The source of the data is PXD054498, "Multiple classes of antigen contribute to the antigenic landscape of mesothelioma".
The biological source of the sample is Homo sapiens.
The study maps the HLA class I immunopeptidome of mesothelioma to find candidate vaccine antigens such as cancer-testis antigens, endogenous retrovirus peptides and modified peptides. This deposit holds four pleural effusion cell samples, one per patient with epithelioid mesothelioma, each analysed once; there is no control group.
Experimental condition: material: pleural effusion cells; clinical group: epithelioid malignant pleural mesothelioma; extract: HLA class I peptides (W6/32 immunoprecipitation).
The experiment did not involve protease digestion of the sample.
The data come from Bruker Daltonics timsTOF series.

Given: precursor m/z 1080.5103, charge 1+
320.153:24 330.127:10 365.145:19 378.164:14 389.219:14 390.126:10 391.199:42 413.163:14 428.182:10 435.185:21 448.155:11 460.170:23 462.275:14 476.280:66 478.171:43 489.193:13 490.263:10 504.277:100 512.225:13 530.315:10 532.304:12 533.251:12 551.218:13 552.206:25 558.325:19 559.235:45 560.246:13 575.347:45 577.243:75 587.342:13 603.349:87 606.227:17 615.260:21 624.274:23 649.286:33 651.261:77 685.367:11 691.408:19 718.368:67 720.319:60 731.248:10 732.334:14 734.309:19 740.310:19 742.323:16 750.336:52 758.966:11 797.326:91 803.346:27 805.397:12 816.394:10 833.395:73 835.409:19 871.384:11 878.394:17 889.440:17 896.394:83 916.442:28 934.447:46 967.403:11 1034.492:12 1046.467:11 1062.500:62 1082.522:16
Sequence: IAVGYVDDTQ, almost certain, 99%
Modified residues: none; Molecular formula: C47H73N11O18; Calculated monoisotopic mass: 1079.5135 Da; Explained intensity: 60%; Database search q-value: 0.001; Protein match: HLA class I histocompatibility antigen, A alpha chain (HLA-A, P04439); Location: 47-56; Measured neutral mass: 1079.503 Da; Order not fixed by the main ion series: I1-A2
Peak assignments:
m/z 320.153: int. VGY
m/z 330.127: int. VDD
m/z 378.164: int. YVD
m/z 391.199: int. AVGY
m/z 435.185: int. GYVD
m/z 460.170: y4-H2O
m/z 476.280: a5
m/z 478.171: y4
m/z 504.277: b5
m/z 559.235: y5-H2O
m/z 560.246: y5-H2O M+1
m/z 575.347: a6
m/z 577.243: y5
m/z 603.349: b6
m/z 718.368: b7
m/z 740.310: y6
m/z 797.326: y7
m/z 805.397: a8
m/z 833.395: b8
m/z 878.394: y8-H2O
m/z 896.394: y8
m/z 916.442: b9-H2O
m/z 934.447: b9
m/z 1062.500: p-H2O